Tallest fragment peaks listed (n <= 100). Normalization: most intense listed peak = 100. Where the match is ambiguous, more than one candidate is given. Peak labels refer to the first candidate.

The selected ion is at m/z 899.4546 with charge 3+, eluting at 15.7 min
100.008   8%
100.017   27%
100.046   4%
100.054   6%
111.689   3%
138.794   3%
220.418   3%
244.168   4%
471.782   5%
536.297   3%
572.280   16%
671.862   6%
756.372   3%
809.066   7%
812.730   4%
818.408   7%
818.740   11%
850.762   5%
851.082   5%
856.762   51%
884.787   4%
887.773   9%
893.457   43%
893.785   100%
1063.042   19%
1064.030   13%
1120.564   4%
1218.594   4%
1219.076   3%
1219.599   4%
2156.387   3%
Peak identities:
- y2, 244.168
- y8++, 471.782
- y9++, 536.297
- b5, 572.280
- y12++, 671.862
- parent-H2O+++, 893.457
- parent-NH3+++, 893.785
- y20++, 1063.042
- y21++, 1120.564
- b23-NH3++, 1218.594
Interpretation: QTARDPAQGTAQEAAEEARRESVPK
Estimated confidence: 90%
Formula: C109H182N38O42
Theoretical neutral mass: 2695.3274 Da
Mass error: +5.4 ppm
Backbone bonds with an ion: 6 of 24
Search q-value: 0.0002
Neutral mass: 2695.342 Da
Order taken from the database: Q1-R4, P6-E13, A14-E16, A18-V23, P24-K25

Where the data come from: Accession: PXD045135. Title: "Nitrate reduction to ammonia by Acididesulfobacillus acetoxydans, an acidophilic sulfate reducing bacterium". Taxonomy: Acididesulfobacillus acetoxydans. Sample details: strain: DSM 29876; material: cells; medium: anoxic basal medium with glycerol and yeast extract; time: mid-exponential phase; treatment: sulfate as electron acceptor (20 mM sulfate). Digestion enzyme: trypsin. Spectra were recorded on Orbitrap Exploris 480 using HCD fragmentation.